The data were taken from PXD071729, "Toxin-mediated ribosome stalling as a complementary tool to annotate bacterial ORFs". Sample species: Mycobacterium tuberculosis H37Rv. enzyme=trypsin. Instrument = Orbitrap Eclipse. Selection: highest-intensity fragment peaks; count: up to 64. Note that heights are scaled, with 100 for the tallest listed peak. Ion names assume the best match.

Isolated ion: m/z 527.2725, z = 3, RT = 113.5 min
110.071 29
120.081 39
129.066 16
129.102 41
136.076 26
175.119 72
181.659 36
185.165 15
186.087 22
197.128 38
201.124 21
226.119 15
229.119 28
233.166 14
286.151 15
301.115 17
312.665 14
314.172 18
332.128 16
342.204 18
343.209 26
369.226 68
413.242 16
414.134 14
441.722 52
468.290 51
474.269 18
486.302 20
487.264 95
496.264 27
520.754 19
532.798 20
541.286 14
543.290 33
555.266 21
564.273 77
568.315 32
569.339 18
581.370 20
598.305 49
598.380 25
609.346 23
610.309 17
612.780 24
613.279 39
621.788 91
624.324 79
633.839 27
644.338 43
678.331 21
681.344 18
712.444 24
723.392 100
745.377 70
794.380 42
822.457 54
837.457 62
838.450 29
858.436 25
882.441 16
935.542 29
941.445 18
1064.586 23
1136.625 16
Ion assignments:
- 110.071: imm(H)
- 129.066: b2
- 175.119: y1
- 186.087: b3
- 312.665: y5 2+
- 314.172: internal AEL
- 332.128: internal MAE
- 342.204: internal ELV
- 413.242: internal AELV
- 487.264: y4
- 532.798: y9 2+
- 568.315: y10 2+
- 624.324: y5
- 633.839: y11 2+
- 723.392: y6
- 822.457: y7
- 935.542: y8
- 1064.586: y9
Match: GAGGAMAELVVHPQSR
How sure: very strong
Modified residues: none
Elemental formula: C66H110N22O21S
Calculated monoisotopic mass: 1578.7937 Da
Bonds covered: 11 of 15
Protein's organism: Mycobacterium tuberculosis
Measured neutral mass: 1578.796 Da